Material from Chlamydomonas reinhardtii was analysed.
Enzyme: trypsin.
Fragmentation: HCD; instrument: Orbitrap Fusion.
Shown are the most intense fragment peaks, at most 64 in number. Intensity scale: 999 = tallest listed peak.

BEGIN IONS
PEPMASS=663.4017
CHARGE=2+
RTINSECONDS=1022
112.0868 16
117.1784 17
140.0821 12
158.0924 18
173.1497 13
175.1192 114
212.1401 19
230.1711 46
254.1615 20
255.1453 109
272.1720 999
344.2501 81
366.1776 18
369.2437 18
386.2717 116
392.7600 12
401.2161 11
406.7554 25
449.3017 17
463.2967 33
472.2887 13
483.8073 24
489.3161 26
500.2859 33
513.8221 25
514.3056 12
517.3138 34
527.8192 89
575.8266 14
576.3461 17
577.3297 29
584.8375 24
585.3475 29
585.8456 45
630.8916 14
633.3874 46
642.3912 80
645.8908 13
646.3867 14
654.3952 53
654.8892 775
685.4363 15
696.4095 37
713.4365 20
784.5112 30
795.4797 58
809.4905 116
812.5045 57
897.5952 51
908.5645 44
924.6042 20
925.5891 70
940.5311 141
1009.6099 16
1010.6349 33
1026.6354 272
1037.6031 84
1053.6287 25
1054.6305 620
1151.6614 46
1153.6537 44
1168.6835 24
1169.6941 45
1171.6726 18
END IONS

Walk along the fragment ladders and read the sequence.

Charge 2+ and m/z 663.4017 put the neutral mass of the precursor at 1324.789 Da.

With water plus a proton (19.018) as the starting point, the y ladder from the C-terminus reads:
y1 175.1192: +156.1014 = R
y2 272.1720: +97.0528 = P
y3 401.2161: +129.0441 = E
y 809.4905: +408.2744 = residues left unassigned
y 940.5311: +131.0406 = M
Mass difference, last y ion to MH+: 385.27 = R with the terminal +229.16

b series, read from the N-terminus, beginning at a proton (1.007):
b1 386.2717: +385.2644 = R with the terminal +229.16
b2 517.3138: +131.0421 = M
b4 713.4365: +196.1227 = a gap that could be P + V
b5 812.5045: +99.0680 = V
b6 925.5891: +113.0846 = L/I
b7 1054.6305: +129.0414 = E
Step from the final b ion to the whole peptide (MH+ - H2O): 253.16 = a gap that could be P + R

These singly charged ions give only part of the sequence: (+229.16)-RM{196.1227}VLEPR. L = Leu or Ile.

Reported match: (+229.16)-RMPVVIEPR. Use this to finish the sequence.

196.1227 Da is PV, whose residues add up to 196.121.
The peptide's calculated mass is 1324.785 Da.

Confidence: confident, 99%
Peak annotations: {"y2": 272.1720, "p-NH3(2+)": 654.8892, "b7": 1054.6305, "a7": 1026.6354, "y8": 940.5311, "y7": 809.4905, "b1": 386.2717, "y1": 175.1192, "y2-NH3": 255.1453, "b7(2+)": 527.8192, "b7-NH3": 1037.6031, "b6": 925.5891, "b5-NH3": 795.4797, "b5": 812.5045, "p-H2O(2+)": 654.3952, "a6": 897.5952, "cleaved tag": 230.1711, "b6-NH3": 908.5645, "b4-NH3": 696.4095, "b2": 517.3138, "b2-NH3": 500.2859, "b6(2+)": 463.2967, "a5": 784.5112, "a2": 489.3161, "b5(2+)": 406.7554, "y2-H2O": 254.1615, "b4": 713.4365, "y1-NH3": 158.0924, "b8(2+)": 576.3461, "imm R-NH3": 112.0868, "a4": 685.4363, "y3": 401.2161}